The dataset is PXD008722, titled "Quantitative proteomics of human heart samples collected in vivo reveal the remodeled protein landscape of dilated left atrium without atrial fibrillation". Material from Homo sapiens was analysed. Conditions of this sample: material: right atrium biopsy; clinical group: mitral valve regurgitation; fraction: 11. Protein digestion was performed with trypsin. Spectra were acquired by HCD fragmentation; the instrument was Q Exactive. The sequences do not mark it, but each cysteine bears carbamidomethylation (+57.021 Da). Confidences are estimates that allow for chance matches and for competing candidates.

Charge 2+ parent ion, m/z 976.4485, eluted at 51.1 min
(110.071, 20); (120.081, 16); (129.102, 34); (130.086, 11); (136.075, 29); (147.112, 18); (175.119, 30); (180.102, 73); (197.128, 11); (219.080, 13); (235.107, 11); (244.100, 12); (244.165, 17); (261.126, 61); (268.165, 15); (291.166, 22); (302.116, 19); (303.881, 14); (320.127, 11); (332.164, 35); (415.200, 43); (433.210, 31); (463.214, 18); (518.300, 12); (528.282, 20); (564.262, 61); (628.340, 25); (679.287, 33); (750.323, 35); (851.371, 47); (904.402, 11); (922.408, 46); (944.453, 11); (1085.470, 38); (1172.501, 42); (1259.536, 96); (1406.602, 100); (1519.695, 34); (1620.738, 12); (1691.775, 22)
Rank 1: LM[Oxidation]ATLFSSYATADTGDSGK (prob. 0.99)
Mods: oxidation on M2
Calculated mass: 1950.8881 Da
Matched intensity: 83%
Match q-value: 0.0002
From protein: Myosin-6 (MYH6, P13533)
Location: 617-635
Organism: Homo sapiens
Peak assignments:
- 120.081: F immonium
- 129.102: y1-H2O
- 130.086: y1-NH3
- 136.075: Y immonium
- 147.112: y1
- 197.128: b2-CH4SO
- 219.080: M[Oxidation]A internal
- 235.107: FS internal
- 261.126: b2
- 268.165: b3-CH4SO
- 291.166: y3
- 302.116: M[Oxidation]AT-H2O internal
- 320.127: M[Oxidation]AT internal
- 332.164: b3
- 415.200: b4-H2O
- 433.210: b4
- 463.214: y5
- 528.282: b5-H2O
- 564.262: y6
- 679.287: y7
- 750.323: y8
- 851.371: y9
- 904.402: y10-H2O
- 922.408: y10
- 944.453: prec-CH4SO++
- 1085.470: y11
- 1172.501: y12
- 1259.536: y13
- 1406.602: y14
- 1519.695: y15
- 1620.738: y16
- 1691.775: y17